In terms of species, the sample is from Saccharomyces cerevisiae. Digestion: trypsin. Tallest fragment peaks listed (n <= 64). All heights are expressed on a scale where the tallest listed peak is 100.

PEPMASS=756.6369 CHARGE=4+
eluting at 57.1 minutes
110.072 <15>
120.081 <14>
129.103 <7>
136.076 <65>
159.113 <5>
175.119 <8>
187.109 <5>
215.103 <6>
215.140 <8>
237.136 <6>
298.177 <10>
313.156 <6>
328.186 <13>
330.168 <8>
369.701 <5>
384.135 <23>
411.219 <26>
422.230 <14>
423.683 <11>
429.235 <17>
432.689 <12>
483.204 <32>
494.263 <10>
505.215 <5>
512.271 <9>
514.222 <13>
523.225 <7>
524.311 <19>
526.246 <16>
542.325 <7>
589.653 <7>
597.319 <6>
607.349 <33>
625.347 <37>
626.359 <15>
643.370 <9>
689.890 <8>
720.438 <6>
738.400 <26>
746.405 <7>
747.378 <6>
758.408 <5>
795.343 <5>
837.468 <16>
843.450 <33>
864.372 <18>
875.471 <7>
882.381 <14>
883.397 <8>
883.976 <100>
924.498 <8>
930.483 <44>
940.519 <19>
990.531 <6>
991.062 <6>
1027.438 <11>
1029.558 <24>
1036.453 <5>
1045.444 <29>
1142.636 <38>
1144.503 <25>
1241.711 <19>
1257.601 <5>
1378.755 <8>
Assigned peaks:
- 175.119: y(1)
- 746.405: y(6)
- 843.450: y(7)
- 422.230: y(7)²⁺
- 930.483: y(8)
- 1029.558: y(9)
- 1142.636: y(10)
- 1241.711: y(11)
- 1378.755: y(12)
- 689.890: y(12)²⁺
- 883.976: y(16)²⁺
- 589.653: y(16)³⁺
- 940.519: y(17)²⁺
- 384.135: b(3)
- 483.204: b(4)
- 795.343: b(7)
- 882.381: b(8)
- 1045.444: b(9)
- 523.225: b(9)²⁺
- 1144.503: b(10)
- 1257.601: b(11)
- 875.471: y(16)-NH3²⁺
- 864.372: b(8)-H2O
- 432.689: b(8)-H2O²⁺
- 1027.438: b(9)-H2O
- 514.222: b(9)-H2O²⁺
- 883.397: b(16)-NH3²⁺
- 159.113: internal VS-CO
- 187.109: internal VS
- 237.136: internal HV
- 526.246: internal PAGYH
- 110.072: immonium H
- 136.076: immonium Y
Best match: DMHVPNTSYVIPAGYHVLVSPGYTHLR (prob. 99%)
Elemental formula: C138H207N37O38S | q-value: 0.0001 | Source protein: Lanosterol 14-alpha demethylase CYP51 (ERG11, P10614) | Protein positions: 390-416 | Species: Saccharomyces cerevisiae | Measured neutral mass: 3022.518 Da | Stretches of unproven order: D1-H3, P5-T7, P12-Y15, G22-L26